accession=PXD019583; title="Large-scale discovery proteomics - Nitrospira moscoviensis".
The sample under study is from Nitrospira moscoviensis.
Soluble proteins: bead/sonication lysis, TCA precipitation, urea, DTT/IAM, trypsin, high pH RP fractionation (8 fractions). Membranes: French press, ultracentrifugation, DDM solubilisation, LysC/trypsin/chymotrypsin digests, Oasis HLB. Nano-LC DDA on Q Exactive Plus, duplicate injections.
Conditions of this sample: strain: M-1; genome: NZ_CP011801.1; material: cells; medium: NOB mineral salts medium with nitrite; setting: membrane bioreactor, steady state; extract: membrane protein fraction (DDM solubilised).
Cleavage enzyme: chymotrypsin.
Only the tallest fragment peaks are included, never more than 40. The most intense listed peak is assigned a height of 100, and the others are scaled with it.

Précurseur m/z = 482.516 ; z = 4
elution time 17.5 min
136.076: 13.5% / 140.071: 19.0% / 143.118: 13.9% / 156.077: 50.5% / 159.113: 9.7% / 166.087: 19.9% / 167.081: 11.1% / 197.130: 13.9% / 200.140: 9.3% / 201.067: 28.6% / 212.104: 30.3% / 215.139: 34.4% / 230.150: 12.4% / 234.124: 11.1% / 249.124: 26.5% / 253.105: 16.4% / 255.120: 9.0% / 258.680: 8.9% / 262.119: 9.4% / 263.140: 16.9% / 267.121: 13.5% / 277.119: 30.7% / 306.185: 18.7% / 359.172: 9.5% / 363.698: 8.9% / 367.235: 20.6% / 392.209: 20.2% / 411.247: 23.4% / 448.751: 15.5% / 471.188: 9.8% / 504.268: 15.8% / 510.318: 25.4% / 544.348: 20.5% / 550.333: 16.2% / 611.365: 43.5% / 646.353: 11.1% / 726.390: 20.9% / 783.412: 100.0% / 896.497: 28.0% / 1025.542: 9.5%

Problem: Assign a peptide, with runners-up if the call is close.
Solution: TKKSVPNFEIGDTVRVH, probability 99%

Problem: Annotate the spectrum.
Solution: y1+ = 156.077 | int(VP) = 197.130 | int(PN) = 212.104 | b2+ = 230.150 | int(NF-CO) = 234.124 | int(FE-CO) = 249.124 | int(NF) = 262.119 | int(FE) = 277.119 | y5++ = 306.185 | int(PNF) = 359.172 | y6++ = 363.698 | y7++ = 392.209 | y3+ = 411.247 | y8++ = 448.751 | y9-H2O++ = 504.268 | y4+ = 510.318 | b5+ = 544.348 | y5+ = 611.365 | y6+ = 726.390 | y7+ = 783.412 | y8+ = 896.497 | y9+ = 1025.542

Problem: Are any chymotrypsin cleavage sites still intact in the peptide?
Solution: Missed sites: 1, after F8.

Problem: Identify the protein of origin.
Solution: Large ribosomal subunit protein bL19 (rplS, A0A0K2GG95), residues 12 to 28.

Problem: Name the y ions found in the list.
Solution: y1, y3, y4, y5, y6, y7, y8 and y9.

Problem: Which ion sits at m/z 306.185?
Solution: That's y5++ at m/z 306.185, in other words the last 5 residues (TVRVH), charge 2+.